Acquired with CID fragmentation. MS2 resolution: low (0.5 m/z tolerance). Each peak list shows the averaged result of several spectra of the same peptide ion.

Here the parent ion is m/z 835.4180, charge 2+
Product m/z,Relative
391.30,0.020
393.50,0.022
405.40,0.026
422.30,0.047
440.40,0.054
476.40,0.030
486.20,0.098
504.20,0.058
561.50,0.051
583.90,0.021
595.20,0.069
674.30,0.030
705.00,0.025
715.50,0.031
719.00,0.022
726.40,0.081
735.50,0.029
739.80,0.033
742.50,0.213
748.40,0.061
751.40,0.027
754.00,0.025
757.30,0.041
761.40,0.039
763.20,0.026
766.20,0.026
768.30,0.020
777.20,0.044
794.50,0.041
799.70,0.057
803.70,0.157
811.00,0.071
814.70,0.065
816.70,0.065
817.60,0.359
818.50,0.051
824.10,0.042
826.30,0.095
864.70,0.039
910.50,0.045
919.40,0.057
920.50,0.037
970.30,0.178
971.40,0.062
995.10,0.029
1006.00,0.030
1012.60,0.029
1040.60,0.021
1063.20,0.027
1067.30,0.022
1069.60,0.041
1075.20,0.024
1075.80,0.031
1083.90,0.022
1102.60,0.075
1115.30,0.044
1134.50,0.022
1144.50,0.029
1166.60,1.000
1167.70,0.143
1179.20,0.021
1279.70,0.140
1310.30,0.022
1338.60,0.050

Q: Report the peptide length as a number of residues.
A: It has 15 residues.

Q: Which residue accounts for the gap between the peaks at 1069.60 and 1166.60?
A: Delta = 97.00; match: proline (P) (residue mass 97.05).

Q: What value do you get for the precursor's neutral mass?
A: The calculation (m/z − 1.00728) × 2 returns 1668.821 Da.

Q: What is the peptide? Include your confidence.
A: VGSM(ox)LPVEVFSM(ox)SVR [firm, 99%]

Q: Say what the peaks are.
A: y(10) 1166.60, y(6) 742.50, y(8) 970.30, y(10) 13C 1167.70, y(11) 1279.70, b(5)-H2O 486.20, p-H2O^2 826.30, y(5) 595.20, y(8) 13C 971.40, b(5) 504.20, b(9)-H2O 910.50, y(9) 1069.60, b(11)-H2O 1144.50, b(4) 391.30

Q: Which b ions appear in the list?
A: b4 and b5.

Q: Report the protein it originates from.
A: NADPH-dependent 1-acyldihydroxyacetone phosphate reductase (ayr1, Q09851), residues 265 to 279.

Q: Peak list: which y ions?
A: y5, y6, y8, y9, y10 and y11.